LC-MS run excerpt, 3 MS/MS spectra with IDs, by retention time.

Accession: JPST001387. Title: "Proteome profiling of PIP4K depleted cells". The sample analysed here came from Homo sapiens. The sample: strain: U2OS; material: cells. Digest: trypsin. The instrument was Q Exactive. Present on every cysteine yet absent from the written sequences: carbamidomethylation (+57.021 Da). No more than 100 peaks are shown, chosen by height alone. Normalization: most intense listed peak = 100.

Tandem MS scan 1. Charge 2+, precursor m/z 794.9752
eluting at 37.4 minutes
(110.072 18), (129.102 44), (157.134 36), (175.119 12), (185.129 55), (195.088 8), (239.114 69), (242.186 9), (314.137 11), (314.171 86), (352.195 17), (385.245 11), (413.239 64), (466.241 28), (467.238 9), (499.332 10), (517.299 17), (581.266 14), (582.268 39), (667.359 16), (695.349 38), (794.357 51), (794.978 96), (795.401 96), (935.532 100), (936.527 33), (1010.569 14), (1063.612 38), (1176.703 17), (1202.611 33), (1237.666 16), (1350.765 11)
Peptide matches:
1) ALEVIKPAHILQEK	good
Modified residues: none
Mass error: +0.6 ppm
Explained intensity: 56%
Stretches of unproven order: A1-L2, P7-I10, L11-K14
Assignments:
mz,ion
935.532,y8
794.978,prec²⁺
314.171,b3
413.239,b4
185.129,b2
129.102,y1-H2O
1063.612,y9
157.134,a2
936.527,y8 iso1
110.072,immonium H
517.299,y4
1176.703,y10
385.245,a4
242.186,internal-IK

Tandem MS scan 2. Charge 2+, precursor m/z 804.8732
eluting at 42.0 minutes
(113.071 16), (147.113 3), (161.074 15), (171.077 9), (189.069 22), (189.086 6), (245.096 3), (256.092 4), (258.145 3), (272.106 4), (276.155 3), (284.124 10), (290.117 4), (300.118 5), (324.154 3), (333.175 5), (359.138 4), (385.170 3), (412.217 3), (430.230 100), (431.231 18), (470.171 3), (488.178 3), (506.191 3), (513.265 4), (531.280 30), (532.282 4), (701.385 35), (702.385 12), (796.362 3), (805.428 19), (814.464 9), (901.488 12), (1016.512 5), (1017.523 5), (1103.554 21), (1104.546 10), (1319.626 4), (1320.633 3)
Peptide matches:
1) GMTSESDSIGLTPGEK	firm
Modified residues: none
Mass error: -1.9 ppm
Explained intensity: 85%
Stretches of unproven order: G1-M2, S4-E5, G10-L11
Assignments:
mz,ion
430.230,y4
701.385,y7
531.280,y5
189.069,b2
1103.554,y11
431.231,y4 iso1
161.074,a2
702.385,y7 iso1
901.488,y9
284.124,internal-PGE
814.464,y8
171.077,internal-TS-H2O
189.086,internal-TS
1016.512,y10
333.175,y3
1017.523,y10 iso1
513.265,y5-H2O
272.106,b3-H2O
532.282,y5 iso1
290.117,b3
1319.626,y13
359.138,b4-H2O
1320.633,y13 iso1
276.155,y2
258.145,y2-H2O
488.178,b5-H2O
796.362,prec-NH3²⁺
147.113,y1
506.191,b5
385.170,internal-TPGE
412.217,y4-H2O

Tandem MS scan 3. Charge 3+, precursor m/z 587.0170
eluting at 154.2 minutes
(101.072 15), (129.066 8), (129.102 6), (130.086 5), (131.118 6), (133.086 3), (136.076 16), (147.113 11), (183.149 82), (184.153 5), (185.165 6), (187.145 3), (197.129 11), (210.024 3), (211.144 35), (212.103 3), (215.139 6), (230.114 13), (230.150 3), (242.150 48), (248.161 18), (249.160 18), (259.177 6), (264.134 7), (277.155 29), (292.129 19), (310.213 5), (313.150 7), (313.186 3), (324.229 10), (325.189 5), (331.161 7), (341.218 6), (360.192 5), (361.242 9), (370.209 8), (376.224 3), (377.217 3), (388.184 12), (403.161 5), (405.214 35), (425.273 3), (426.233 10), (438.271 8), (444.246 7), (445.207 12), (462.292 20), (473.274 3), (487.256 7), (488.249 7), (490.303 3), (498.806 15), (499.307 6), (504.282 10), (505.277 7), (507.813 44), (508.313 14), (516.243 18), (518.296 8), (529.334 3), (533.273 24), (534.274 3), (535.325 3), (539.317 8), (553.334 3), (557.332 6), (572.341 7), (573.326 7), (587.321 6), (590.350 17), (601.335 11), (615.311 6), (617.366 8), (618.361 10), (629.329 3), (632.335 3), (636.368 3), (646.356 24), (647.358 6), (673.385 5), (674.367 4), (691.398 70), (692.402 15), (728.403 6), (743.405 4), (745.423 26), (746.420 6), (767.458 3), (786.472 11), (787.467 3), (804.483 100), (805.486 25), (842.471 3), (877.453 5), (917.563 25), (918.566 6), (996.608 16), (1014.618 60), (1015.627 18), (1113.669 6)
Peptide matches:
1) GALQYLVPILTQTLTK	firm
Modified residues: none
Mass error: +0.0 ppm
Explained intensity: 86%
Stretches of unproven order: G1-A2
Assignments:
mz,ion
804.483,y7
183.149,internal-PI-CO
691.398,y6
1014.618,y9
242.150,b3
507.813,y9²⁺
405.214,internal-LQY
211.144,internal-PI
277.155,internal-YL
745.423,b7
917.563,y8
805.486,y7 iso1
533.273,b5
646.356,b6
462.292,y4
292.129,internal-QY
516.243,b5-NH3
1015.627,y9 iso1
248.161,y2
249.160,internal-YL-CO
590.350,y5
996.608,y9-H2O
136.076,immonium Y
101.072,a2
498.806,y9-H2O²⁺
692.402,y6 iso1
508.313,y9²⁺ iso1
230.114,internal-TQ
147.113,y1
197.129,internal-VP
786.472,y7-H2O
504.282,internal-QYLV
324.229,internal-PIL
618.361,a6
361.242,y3
518.296,internal-LQYL
370.209,b4
129.066,b2
572.341,y5-H2O
573.326,y5-NH3
313.150,internal-TQT-H2O
331.161,internal-TQT
444.246,internal-LTQT
505.277,a5
264.134,internal-QY-CO
647.358,b6 iso1
918.566,y8 iso1
215.139,internal-LT
129.102,y1-H2O
728.403,b7-NH3
746.420,b7 iso1
499.307,y9-H2O²⁺ iso1
673.385,y6-H2O
184.153,internal-PI-CO iso1
130.086,y1-NH3
310.213,internal-LVP
674.367,y6-NH3
187.145,internal-LT-CO
212.103,internal-TQ-H2O
553.334,internal-PILTQ
842.471,b8
230.150,y2-H2O
629.329,b6-NH3
376.224,internal-YLV
425.273,internal-PILT
534.274,b5 iso1
473.274,internal-YLVP
313.186,internal-ALQ